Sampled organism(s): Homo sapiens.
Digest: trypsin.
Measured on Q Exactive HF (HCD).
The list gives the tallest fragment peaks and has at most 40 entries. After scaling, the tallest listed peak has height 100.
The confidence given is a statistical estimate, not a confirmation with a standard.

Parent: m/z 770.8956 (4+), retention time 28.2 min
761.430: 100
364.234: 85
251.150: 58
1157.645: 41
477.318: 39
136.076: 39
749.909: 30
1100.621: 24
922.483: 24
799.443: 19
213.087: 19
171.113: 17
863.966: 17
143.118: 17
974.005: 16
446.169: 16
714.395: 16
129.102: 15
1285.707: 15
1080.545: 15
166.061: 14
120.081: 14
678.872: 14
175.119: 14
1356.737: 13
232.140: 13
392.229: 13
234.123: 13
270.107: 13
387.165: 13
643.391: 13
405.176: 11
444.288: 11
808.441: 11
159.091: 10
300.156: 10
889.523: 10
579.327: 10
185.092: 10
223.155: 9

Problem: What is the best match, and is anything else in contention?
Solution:
* IHILPSM(+15.99)NPDGYEVAAAQGPNKPGYLVGR (confidence 0.99)

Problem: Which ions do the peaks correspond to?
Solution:
136.076,Imm-Y
143.118,int VA-CO
171.113,int VA
175.119,y_1+
185.092,int PS
213.087,int PD
223.155,a_2+
232.140,y_2+
251.150,b_2+
270.107,int PDG
300.156,int EVA
364.234,b_3+
444.288,y_4+
446.169,int PSM(+15.99)N
477.318,b_4+
579.327,y_11++
643.391,b_6-H2O+
678.872,y_13++
714.395,y_14++
749.909,y_15++
761.430,y_7+
799.443,y_16++
808.441,b_7+
863.966,y_17++
889.523,y_8+
922.483,b_8+
974.005,y_19++
1100.621,y_10+
1157.645,y_11+
1285.707,y_12+
1356.737,y_13+